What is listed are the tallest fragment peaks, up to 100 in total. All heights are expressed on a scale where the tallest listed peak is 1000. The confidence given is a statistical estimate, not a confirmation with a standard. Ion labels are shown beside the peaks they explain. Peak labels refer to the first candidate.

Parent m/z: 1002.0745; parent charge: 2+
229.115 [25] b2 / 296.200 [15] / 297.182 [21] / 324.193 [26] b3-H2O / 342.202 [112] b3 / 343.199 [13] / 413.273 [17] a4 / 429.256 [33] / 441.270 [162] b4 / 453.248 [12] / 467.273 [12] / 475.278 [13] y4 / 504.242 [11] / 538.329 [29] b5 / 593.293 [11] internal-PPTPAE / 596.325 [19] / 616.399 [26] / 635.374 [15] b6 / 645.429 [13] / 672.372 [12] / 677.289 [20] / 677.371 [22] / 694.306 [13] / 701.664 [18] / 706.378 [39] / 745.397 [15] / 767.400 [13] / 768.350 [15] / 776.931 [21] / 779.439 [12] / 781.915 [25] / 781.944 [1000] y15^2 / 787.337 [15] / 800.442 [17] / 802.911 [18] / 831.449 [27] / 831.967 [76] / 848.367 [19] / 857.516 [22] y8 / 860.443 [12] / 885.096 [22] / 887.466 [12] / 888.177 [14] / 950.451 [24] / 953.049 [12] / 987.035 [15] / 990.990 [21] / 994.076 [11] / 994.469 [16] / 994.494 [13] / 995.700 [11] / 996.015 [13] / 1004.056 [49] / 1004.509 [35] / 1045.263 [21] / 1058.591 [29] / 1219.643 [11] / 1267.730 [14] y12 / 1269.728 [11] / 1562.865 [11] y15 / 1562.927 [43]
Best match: VELVPPTPAEIPTAIQSLK
Estimated confidence: strong
Modifications: none | Formula: C92H155N21O28 | Theoretical neutral mass: 2002.1350 Da | Mass error: -0.3 ppm | Explained intensity: 60% | Bonds covered: 8 of 18 | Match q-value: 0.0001 | Precursor neutral mass: 2002.134 Da | Order not shown by the fragments: V1-E2, P8-I11, P12-I15, Q16-K19

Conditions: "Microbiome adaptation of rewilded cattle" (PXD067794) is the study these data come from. Organism(s): Bos taurus. Digestion enzyme: trypsin. The peptides were measured on timsTOF Pro.